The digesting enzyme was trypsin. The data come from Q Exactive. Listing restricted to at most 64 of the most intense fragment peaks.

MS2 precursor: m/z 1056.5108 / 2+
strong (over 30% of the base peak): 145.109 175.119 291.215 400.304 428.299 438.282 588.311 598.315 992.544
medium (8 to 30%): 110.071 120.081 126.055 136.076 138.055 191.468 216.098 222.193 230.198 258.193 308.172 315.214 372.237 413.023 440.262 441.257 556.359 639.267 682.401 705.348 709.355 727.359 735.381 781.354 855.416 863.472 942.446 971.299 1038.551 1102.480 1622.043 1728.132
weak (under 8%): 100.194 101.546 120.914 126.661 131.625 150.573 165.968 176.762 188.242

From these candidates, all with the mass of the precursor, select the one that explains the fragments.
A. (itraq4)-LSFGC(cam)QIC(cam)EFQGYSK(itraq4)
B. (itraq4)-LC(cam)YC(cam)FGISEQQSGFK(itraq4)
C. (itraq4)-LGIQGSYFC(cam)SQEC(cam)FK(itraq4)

Best fit: C

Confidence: 99%
Assigned peaks:
y1: 291.22
y2: 438.28
y3: 598.32
y4: 727.36
y5: 855.42
y6: 942.45
y7: 1102.48
b1: 258.19
b2: 315.21
b3: 428.30
b4: 556.36
b7: 863.47
y4-H2O: 709.36
b6-H2O: 682.40
b8-H2O: 992.54
a1: 230.20
a3: 400.30
SQ internal: 216.10
imm. F: 120.08
imm. Y: 136.08
tag ion: 145.11